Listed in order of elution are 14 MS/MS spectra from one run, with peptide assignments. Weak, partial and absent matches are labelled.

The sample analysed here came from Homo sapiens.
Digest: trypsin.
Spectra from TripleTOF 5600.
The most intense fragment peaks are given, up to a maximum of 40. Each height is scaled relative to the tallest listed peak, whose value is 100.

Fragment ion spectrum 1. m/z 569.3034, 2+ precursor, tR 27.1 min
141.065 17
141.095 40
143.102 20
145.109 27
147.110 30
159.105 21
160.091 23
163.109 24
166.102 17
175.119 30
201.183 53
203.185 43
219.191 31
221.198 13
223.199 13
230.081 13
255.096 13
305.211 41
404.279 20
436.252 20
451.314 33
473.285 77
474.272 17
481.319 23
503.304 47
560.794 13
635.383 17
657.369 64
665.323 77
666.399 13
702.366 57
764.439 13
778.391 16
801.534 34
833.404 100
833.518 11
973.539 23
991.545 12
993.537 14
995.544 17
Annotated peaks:
y1 +R 175.119
y4 +IAN 473.285
y7 +GGD 702.366
b1 +[iTRAQ8plex]-M 436.252
b4 +GGD 665.323
precursor-NH3++ 560.794
cleaved tag 305.211
Peptide: [iTRAQ8plex]-MGGDIANR (probable, 85%); something else (outside chance, 15%)

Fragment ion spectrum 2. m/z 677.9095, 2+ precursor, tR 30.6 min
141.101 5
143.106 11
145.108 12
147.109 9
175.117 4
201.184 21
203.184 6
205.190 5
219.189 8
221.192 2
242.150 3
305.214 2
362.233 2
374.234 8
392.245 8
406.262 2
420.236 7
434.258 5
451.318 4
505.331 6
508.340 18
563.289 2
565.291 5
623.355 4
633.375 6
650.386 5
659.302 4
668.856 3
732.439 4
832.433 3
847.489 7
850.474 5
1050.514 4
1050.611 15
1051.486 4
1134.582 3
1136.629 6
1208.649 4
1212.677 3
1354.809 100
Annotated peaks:
y1 +K[iTRAQ8plex] 451.318
y2 +G 508.340
b1 +[iTRAQ8plex]-S 392.245
b2 +I 505.331
b5 +QVD 847.489
precursor 1354.809
cleaved tag 305.214
Peptide: [iTRAQ8plex]-SIQVDGK[iTRAQ8plex] (probable, 90%)

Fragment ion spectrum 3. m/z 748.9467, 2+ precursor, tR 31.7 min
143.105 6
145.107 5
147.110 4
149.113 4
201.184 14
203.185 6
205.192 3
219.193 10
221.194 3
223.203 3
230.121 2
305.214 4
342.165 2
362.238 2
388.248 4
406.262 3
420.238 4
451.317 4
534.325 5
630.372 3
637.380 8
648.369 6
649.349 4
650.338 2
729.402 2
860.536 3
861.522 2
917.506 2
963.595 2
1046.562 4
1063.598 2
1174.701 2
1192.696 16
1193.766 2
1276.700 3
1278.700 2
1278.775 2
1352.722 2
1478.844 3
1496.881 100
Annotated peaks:
y1 +K[iTRAQ8plex] 451.317
y3 +GE 637.380
y6 +NVL 963.595
b1 +[iTRAQ8plex]-T 406.262
b2 +Q 534.325
b3 +N 648.369
b7 1046.562
cleaved tag 305.214
Peptide: [iTRAQ8plex]-TQNVLGEK[iTRAQ8plex] (probable, 90%)

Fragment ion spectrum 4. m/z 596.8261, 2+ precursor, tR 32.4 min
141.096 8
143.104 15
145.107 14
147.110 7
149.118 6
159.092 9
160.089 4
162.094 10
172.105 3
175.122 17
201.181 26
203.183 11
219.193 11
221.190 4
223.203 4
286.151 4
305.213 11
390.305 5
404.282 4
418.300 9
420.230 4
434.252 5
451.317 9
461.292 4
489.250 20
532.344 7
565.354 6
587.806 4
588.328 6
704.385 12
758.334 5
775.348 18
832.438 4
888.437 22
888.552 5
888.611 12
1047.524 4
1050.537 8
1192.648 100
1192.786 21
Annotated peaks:
y1 +R 175.122
y3 +WQ 489.250
y6 +NGD 775.348
b1 +[iTRAQ8plex]-I 418.300
b2 +N 532.344
b4 +GD 704.385
y2-NH3 286.151
y6-NH3 758.334
a1 390.305
precursor-H2O++ 587.806
precursor 1192.648
imm W 159.092
cleaved tag 305.213
Peptide: [iTRAQ8plex]-INGDWQR (probable, 90%)

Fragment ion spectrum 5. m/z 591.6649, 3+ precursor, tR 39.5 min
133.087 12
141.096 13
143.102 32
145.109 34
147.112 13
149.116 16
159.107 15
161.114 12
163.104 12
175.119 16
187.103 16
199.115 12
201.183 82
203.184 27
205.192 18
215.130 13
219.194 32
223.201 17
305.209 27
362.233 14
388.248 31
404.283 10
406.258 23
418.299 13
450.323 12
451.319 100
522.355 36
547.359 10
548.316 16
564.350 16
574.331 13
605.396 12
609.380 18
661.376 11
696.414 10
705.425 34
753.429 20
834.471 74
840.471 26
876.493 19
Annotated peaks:
y1 +K[iTRAQ8plex] 451.319
y2 +A 522.355
y3 +S 609.380
y4 +S 696.414
y5 +G 753.429
y6 +S 840.471
b1 +[iTRAQ8plex]-T 406.258
b3 +WI 705.425
b4 +E 834.471
b2-H2O 574.331
a2 564.350
cleaved tag 305.209
Peptide: [iTRAQ8plex]-TWIEVSGSSAK[iTRAQ8plex] (probable, 90%)

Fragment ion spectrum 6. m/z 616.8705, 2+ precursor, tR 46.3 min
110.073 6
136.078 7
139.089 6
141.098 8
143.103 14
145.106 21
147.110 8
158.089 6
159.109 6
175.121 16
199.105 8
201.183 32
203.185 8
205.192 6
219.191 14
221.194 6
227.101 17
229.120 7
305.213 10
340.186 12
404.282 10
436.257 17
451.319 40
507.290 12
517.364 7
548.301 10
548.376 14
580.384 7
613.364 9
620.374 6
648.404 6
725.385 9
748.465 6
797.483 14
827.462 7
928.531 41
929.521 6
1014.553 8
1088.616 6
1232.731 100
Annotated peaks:
y1 +R 175.121
y5 613.364
y7 +AL 797.483
b1 +[iTRAQ8plex]-M 436.257
b2 +A 507.290
b3 +L 620.374
precursor 1232.731
cleaved tag 305.213
Peptide: [iTRAQ8plex]-MALPELVR (probable, 90%)

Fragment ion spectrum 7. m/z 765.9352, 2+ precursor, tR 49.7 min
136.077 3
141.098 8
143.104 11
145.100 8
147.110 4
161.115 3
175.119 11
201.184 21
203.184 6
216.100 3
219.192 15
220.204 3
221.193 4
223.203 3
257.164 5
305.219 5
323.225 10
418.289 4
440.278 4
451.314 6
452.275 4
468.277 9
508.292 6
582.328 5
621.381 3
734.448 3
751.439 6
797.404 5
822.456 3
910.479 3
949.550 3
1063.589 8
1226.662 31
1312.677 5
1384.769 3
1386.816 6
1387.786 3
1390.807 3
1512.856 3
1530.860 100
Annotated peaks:
y1 +R 175.119
y4 +SFV 508.292
y5 +L 621.381
y6 +L 734.448
y8 +SQ 949.550
y9 +N 1063.589
b1 +[iTRAQ8plex]-Y 468.277
b2 +N 582.328
b4 +SQ 797.404
b5 +L 910.479
y2-NH3 257.164
a1 440.278
precursor 1530.860
imm Y 136.077
Peptide: [iTRAQ8plex]-YNSQLLSFVR (secure, 99%)

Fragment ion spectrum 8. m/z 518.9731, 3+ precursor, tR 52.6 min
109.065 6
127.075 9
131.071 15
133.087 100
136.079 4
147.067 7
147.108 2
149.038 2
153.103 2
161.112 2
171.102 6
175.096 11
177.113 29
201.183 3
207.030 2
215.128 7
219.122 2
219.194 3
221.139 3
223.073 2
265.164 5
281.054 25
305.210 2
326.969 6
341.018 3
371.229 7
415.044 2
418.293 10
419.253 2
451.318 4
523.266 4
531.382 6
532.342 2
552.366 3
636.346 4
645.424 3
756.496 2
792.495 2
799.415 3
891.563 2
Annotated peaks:
y4 523.266
y5 +I 636.346
y6 +Y 799.415
b1 +[iTRAQ8plex]-I 418.293
b2 +L 531.382
b4 +PQ 756.496
Peptide: [iTRAQ8plex]-ILPQYIFNSR (probable, 90%)

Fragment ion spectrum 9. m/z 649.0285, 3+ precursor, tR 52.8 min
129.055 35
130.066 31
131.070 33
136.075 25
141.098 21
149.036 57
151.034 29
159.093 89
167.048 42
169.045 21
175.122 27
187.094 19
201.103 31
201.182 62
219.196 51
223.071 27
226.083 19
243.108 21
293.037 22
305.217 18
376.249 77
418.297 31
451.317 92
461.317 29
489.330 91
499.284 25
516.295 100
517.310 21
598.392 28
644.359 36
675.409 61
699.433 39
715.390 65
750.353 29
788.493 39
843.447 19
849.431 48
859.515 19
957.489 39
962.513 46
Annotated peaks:
y4 516.295
y5 +Q 644.359
y6 +A 715.390
y7 +Q 843.447
y8 +N 957.489
b1 +[iTRAQ8plex]-A 376.249
b2 +L 489.330
b3 +W 675.409
b4 +L 788.493
imm W 159.093
Peptide: [iTRAQ8plex]-ALWLAENQAQPMLR (secure, 99%)

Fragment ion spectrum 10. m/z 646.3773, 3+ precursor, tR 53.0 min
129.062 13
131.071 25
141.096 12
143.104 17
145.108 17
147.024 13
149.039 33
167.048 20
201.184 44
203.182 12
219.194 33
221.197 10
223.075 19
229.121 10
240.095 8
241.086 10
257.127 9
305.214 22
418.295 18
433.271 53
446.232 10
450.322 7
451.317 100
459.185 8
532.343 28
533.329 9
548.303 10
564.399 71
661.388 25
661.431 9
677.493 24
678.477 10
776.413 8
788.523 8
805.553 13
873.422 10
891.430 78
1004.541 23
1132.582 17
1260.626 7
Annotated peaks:
y1 +K[iTRAQ8plex] 451.317
y2 +L 564.399
y3 +L 677.493
y4 +Q 805.553
b1 +[iTRAQ8plex]-Q 433.271
b2 +V 532.343
b3 +E 661.388
b4 +D 776.413
b5 +D 891.430
b7 +IQ 1132.582
b8 +Q 1260.626
y4-NH3 788.523
b5-H2O 873.422
internal QQ 257.127
cleaved tag 305.214
Peptide: [iTRAQ8plex]-QVEDDIQQLLK[iTRAQ8plex] (secure, 99%)

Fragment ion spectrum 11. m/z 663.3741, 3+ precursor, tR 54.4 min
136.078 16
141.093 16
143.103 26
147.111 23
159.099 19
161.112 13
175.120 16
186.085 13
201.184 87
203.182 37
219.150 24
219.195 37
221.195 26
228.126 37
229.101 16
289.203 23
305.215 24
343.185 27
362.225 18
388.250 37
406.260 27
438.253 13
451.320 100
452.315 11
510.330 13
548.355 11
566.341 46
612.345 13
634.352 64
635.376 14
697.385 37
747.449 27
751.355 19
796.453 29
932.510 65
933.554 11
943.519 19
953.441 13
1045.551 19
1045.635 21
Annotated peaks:
y1 +K[iTRAQ8plex] 451.320
y2 +D 566.341
y3 +M 697.385
y4 +V 796.453
y5 +F 943.519
b1 +[iTRAQ8plex]-T 406.260
b3 +PM 634.352
b7 932.510
y9-H2O++ 612.345
cleaved tag 305.215
Peptide: [iTRAQ8plex]-TPMIAGGLFVMDK[iTRAQ8plex] (secure, 99%)

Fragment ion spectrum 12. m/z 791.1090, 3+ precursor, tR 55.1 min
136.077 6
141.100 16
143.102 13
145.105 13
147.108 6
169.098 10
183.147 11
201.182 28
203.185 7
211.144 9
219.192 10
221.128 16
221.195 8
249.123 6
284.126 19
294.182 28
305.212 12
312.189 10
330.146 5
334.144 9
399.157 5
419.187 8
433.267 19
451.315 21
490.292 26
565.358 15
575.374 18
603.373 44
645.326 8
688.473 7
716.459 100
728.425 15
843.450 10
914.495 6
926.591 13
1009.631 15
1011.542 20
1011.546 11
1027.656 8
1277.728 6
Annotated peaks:
y1 +K[iTRAQ8plex] 451.315
y2 +N 565.358
y3 +Y 728.425
y4 +D 843.450
y5 +A 914.495
y6 +P 1011.542
b1 +[iTRAQ8plex]-Q 433.267
b2 +G 490.292
b3 +L 603.373
b4 +L 716.459
b6 +PL 926.591
b7 +T 1027.656
b7-H2O 1009.631
a3 575.374
internal PA-CO 141.100
internal PA 169.098
internal LP-CO 183.147
internal LP 211.144
internal TF-CO 221.128
internal TF 249.123
internal ADP 284.126
internal PLT-H2O 294.182
internal PLT 312.189
internal PLTFAD 645.326
imm Y 136.077
cleaved tag 305.212
Peptide: [iTRAQ8plex]-QGLLPLTFADPADYNK[iTRAQ8plex] (secure, 99%)

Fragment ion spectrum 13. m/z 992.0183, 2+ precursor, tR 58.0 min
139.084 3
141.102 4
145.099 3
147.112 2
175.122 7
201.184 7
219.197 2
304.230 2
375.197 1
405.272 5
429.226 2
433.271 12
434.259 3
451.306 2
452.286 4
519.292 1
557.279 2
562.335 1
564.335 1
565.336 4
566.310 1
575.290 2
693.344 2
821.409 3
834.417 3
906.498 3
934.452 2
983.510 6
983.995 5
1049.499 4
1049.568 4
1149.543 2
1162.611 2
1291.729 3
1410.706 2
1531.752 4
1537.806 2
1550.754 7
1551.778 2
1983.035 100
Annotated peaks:
y1 +R 175.122
y3 +AE 375.197
y10 1162.611
y13 +MEQ 1550.754
b1 +[iTRAQ8plex]-Q 433.271
b3 +ME 693.344
b4 +Q 821.409
b10 1537.806
a1 405.272
precursor-NH3++ 983.510
Peptide: [iTRAQ8plex]-QMEQISQFLQAAER (probable, 90%)

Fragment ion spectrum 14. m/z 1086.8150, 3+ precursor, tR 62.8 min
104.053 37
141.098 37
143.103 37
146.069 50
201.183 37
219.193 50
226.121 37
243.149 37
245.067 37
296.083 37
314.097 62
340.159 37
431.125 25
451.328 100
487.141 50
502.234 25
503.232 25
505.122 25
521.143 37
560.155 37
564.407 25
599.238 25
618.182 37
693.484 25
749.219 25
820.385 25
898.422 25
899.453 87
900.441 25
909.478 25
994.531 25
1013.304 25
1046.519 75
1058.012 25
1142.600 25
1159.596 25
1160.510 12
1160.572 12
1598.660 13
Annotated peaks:
y2 +LK[iTRAQ8plex] 564.407
y5 +GC[Methylthio]E 899.453
y6 +F 1046.519
y7 +L 1159.596
y12++ 909.478
b8 1013.304
y7-NH3 1142.600
b4-H2O 487.141
b5-H2O 618.182
internal PQN 340.159
imm M 104.053
Peptide: [Acetyl]-MEDSMDM[Oxidation]DMSPLRPQNYLFGC[Methylthio]ELK[iTRAQ8plex] (outside chance, 35%); [Acetyl]-MEDSMDMDM[Oxidation]SPLRPQNYLFGC[Methylthio]ELK[iTRAQ8plex] (outside chance, 25%); [Acetyl]-MEDSM[Oxidation]DMDMSPLRPQNYLFGC[Methylthio]ELK[iTRAQ8plex] (outside chance, 20%); something else (outside chance, 20%)
Same sequence; the site is what is uncertain.